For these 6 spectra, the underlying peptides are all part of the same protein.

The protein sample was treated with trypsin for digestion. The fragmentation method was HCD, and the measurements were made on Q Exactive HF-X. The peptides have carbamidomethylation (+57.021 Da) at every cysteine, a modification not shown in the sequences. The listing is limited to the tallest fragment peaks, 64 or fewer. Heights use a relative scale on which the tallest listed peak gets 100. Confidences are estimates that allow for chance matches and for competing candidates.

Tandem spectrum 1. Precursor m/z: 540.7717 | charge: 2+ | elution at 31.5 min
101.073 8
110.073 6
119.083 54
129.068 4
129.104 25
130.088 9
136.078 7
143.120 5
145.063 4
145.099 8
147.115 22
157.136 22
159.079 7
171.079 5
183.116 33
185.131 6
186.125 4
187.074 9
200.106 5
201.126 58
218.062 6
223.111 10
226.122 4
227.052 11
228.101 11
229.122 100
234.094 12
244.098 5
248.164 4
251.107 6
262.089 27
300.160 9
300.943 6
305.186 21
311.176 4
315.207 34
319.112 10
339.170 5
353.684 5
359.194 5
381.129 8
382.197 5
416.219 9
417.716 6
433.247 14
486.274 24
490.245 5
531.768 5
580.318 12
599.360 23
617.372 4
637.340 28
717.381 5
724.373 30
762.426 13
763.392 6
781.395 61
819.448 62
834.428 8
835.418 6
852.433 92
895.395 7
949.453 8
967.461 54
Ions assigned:
147.115	y1+
315.207	y3+
486.274	y5+
599.360	y6+
762.426	y7+
819.448	y8+
490.245	y9++
262.089	b2+
319.112	b3+
129.104	y1-H2O+
130.088	y1-NH3+
201.126	y2-NH3+
234.094	a2+
531.768	p-H2O++
381.129	internal-CGY
136.078	immonium Y
Call: TCGYLGNPAK
Confidence: 99%
Likely co-fragmented peptide: LDAGSGFQGTK, 2+, precursor 540.78. Ions: b2+ 229.122, y2+ 248.164, b3+ 300.160, y3+ 305.186, y4+ 433.247, y5+ 580.318, y6+ 637.340, y7+ 724.373, y8+ 781.395, y9+ 852.433, y10+ 967.461

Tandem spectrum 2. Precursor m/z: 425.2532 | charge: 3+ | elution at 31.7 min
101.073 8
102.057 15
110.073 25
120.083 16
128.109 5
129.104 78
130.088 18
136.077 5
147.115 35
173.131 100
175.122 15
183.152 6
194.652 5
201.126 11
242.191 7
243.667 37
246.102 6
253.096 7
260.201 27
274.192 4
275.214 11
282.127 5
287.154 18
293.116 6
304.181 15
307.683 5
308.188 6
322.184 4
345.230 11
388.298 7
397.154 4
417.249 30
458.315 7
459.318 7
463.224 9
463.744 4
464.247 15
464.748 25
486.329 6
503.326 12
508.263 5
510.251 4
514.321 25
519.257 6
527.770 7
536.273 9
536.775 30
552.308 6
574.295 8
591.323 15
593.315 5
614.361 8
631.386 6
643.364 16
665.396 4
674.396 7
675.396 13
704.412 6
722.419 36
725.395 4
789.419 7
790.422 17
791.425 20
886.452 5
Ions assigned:
147.115	y1+
275.214	y2+
388.298	y3+
194.652	y3++
503.326	y4+
631.386	y5+
304.181	b2+
514.321	b4+
643.364	b5+
322.184	b5++
886.452	b7+
129.104	y1-H2O+
130.088	y1-NH3+
614.361	y5-NH3+
307.683	y5-NH3++
287.154	b2-NH3+
486.329	a4+
101.073	immonium Q
102.057	immonium E
120.083	immonium F
Call: FRPLEQDIKK
Confidence: 99%
Likely co-fragmented peptide: KGIYEIK, 2+, precursor 425.76. Ions: y2+ 260.201, y4+ 552.308, b5+ 591.323, y5+ 665.396, b6+ 704.412, y6+ 722.419

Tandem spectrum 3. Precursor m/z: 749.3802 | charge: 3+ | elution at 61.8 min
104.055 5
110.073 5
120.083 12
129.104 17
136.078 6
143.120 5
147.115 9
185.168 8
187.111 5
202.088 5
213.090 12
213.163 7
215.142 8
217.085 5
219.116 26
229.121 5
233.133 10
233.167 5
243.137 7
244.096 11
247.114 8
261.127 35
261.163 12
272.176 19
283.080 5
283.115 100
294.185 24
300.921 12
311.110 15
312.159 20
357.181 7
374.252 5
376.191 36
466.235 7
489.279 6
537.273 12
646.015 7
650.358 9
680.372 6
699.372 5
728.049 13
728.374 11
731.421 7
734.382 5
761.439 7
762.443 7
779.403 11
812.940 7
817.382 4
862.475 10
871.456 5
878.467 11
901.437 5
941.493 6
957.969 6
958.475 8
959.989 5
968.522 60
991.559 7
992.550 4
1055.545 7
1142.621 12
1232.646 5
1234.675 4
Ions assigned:
147.115	y1+
294.185	y2+
466.235	y4+
537.273	y5+
650.358	y6+
779.403	y7+
878.467	y8+
991.559	y9+
1234.675	y11+
699.372	y12++
812.940	y14++
862.475	y15++
968.522	y17++
646.015	y17+++
311.110	b2+
129.104	y1-H2O+
283.115	a2+
728.049	p-CH4SO+++
185.168	internal-VL-CO
213.090	internal-PD
213.163	internal-VL
215.142	internal-EI-CO
229.121	internal-VE
233.133	internal-YP-CO
243.137	internal-EI
244.096	internal-AGD
261.127	internal-YP
312.159	internal-PDV
357.181	internal-IAGD
104.055	immonium M
120.083	immonium F
136.078	immonium Y
Call: M[Oxidation]YPDVLNYDKLVEIAGDFK
Confidence: 90%

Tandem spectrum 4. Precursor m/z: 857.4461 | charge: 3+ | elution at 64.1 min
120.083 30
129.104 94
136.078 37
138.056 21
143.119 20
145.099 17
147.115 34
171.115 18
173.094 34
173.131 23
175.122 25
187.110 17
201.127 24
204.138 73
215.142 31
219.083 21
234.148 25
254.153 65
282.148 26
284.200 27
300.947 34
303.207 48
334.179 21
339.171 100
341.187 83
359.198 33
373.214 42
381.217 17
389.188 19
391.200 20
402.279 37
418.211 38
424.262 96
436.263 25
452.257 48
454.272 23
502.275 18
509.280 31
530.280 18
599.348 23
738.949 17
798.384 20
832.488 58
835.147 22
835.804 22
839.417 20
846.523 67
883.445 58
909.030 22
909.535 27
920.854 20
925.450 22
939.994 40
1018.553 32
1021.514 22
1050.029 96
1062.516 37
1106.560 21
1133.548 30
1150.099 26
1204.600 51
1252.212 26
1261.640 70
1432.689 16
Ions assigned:
147.115	y1+
373.214	y3+
187.110	y3++
925.450	y8+
1062.516	y9+
1133.548	y10+
1204.600	y11+
1432.689	y13+
798.384	y14++
883.445	y16++
939.994	y17++
1021.514	y18++
1050.029	y19++
1106.560	y20++
1150.099	y21++
173.094	b2+
359.198	b4+
129.104	y1-H2O+
254.153	b3-H2O+
341.187	b4-H2O+
454.272	b5-H2O+
145.099	a2+
284.200	internal-IGL
334.179	internal-IGY
391.200	internal-GYIG
120.083	immonium F
136.078	immonium Y
Call: ATVSIGYIGLYEVAAHFYGANPEK
Confidence: 99%

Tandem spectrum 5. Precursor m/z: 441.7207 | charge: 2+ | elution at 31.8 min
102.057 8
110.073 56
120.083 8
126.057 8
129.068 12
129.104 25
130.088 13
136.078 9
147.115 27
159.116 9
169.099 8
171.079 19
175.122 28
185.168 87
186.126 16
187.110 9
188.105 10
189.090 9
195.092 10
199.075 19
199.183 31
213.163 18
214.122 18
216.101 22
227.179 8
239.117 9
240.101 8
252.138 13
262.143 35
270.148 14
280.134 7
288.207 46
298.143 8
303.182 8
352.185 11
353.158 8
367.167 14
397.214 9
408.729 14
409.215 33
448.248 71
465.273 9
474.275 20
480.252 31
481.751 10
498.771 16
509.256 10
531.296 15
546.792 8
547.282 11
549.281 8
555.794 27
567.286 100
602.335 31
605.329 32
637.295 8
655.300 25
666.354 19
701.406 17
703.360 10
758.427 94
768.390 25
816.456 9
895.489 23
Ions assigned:
147.115	y1+
262.143	y2+
409.215	y3+
480.252	y4+
567.286	y5+
666.354	y6+
129.104	y1-H2O+
130.088	y1-NH3+
199.075	b2-H2O+
298.143	b3-H2O+
102.057	a1+
189.090	a2+
120.083	immonium F
Call: ESVSAFDK
Confidence: 99%

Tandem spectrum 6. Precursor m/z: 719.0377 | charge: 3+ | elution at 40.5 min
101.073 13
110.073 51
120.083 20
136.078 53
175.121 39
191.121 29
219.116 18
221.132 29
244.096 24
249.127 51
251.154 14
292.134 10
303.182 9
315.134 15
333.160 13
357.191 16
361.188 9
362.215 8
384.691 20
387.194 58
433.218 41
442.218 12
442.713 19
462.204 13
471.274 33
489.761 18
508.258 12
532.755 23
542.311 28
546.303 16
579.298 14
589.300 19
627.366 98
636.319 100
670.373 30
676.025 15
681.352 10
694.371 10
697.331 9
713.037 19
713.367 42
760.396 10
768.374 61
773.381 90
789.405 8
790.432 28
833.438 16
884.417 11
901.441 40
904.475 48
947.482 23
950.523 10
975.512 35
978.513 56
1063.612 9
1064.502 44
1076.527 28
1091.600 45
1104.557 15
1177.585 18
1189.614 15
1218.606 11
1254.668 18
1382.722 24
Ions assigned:
175.121	y1+
361.188	y3+
508.258	y4+
579.298	y5+
636.319	y6+
773.381	y7+
387.194	y7++
901.441	y8+
1064.502	y9+
532.755	y9++
1177.585	y10+
589.300	y10++
694.371	y12++
676.025	y18+++
357.191	b3+
697.331	b6+
768.374	b7+
384.691	b7++
433.218	b8++
978.513	b9+
489.761	b9++
1091.600	b10+
546.303	b10++
1254.668	b11+
1382.722	b12+
760.396	b13++
884.417	y8-NH3+
442.218	y8-H2O++
442.713	y8-NH3++
219.116	b4-NH3++
950.523	a9+
713.037	p-H2O+++
713.367	p-NH3+++
244.096	internal-EN
292.134	internal-YQ
315.134	internal-ENA
333.160	internal-GAFG
101.073	immonium Q
110.073	immonium H
120.083	immonium F
136.078	immonium Y
Call: EARPENAPILYQHGAFGER
Confidence: 99%

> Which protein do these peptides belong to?
Anaerobic ribonucleoside-triphosphate reductase (nrdD, A0A291BWD3, Brochothrix thermosphacta).

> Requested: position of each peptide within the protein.
FRPLEQDIKK (7-16), MYPDVLNYDKLVEIAGDFK (273-291), EARPENAPILYQHGAFGER (363-381), ATVSIGYIGLYEVAAHFYGANPEK (397-420), ESVSAFDK (494-501), TCGYLGNPAK (590-599).

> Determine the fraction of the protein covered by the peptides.
Together they cover 90 out of 623 residues (14%).